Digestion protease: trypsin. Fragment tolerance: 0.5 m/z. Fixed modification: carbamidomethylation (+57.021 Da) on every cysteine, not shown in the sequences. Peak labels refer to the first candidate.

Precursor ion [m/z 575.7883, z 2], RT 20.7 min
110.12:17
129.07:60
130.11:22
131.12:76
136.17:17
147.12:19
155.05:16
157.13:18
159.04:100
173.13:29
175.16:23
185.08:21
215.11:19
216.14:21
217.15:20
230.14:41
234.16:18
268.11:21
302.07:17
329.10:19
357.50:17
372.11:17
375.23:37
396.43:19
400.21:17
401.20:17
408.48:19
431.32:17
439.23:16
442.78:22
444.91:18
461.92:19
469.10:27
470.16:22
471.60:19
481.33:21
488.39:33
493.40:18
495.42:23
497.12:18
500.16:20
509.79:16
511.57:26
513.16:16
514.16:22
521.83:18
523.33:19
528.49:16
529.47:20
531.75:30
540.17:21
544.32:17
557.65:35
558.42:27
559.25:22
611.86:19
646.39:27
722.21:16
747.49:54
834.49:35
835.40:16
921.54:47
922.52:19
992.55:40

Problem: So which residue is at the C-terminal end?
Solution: It is glycine (G).

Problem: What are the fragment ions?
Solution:
  131.12 a2
  159.04 b2
  230.14 b3
  375.23 y5
  488.39 y6
  646.39 y8
  747.49 y9
  834.49 y10
  835.40 y10 M+1
  921.54 y11
  922.52 y11 M+1
  992.55 y12

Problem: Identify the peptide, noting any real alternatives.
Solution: SAASSTASLGGGKG, 0.99

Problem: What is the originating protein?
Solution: Filamin-A-interacting protein 1 (Filip1, Q9CS72), residues 1201 to 1214.

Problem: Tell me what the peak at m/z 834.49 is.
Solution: Ion y10 is the peak at m/z 834.49: the last 10 residues (STASLGGGKG), charge 1+.

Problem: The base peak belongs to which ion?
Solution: The peak at m/z 159.04 comes from b2, that is, the first 2 residues (SA), charge 1+.